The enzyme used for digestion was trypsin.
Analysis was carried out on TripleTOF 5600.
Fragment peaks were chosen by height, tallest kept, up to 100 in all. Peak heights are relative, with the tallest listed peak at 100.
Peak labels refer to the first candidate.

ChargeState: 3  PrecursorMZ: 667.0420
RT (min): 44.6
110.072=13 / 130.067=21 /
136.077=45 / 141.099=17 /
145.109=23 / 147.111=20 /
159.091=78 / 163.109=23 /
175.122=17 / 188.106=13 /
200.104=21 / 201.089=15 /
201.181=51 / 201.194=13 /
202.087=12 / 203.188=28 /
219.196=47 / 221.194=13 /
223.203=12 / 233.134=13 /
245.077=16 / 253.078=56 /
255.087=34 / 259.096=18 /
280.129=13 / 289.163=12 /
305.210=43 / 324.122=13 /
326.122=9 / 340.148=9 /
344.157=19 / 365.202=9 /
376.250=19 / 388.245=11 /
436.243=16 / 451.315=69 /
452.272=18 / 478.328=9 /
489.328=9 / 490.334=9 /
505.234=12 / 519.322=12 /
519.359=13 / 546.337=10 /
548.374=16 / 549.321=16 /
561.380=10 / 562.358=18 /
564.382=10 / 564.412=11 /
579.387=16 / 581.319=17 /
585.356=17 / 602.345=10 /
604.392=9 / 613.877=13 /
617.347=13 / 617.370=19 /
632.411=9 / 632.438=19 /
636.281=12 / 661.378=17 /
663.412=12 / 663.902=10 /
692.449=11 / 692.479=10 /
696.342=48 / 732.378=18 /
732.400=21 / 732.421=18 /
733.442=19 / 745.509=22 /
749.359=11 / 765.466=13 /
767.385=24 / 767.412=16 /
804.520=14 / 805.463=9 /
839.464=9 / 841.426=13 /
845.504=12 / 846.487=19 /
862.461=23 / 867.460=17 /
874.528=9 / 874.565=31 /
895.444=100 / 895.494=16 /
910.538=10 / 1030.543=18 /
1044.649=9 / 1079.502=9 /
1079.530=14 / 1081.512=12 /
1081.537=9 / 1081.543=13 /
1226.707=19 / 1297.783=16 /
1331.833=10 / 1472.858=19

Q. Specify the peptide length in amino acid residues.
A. Residues: 11.

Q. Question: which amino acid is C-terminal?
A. Lysine [K].

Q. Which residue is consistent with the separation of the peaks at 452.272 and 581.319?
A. The interval measures 129.047 and matches glutamate (E), residue mass 129.043.

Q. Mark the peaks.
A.
895.44 → b5
159.09 → Imm-W
451.32 → y1
696.34 → b3
305.21 → cleaved tag
767.39 → b4
452.27 → b1
562.36 → y2-NH3
581.32 → b2
661.38 → precursor-NH3³⁺
579.39 → y2
692.45 → y3
749.36 → b4-H2O
1081.54 → b6

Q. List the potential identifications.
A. [iTRAQ8plex]-FEDAQWLLIQK[iTRAQ8plex]
Match confidence: 0.99

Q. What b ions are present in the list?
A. b1, b2, b3, b4, b5 and b6.

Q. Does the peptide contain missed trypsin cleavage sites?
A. There are none.

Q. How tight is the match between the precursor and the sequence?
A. A theoretical m/z of 667.0539 puts the error at -17.9 ppm.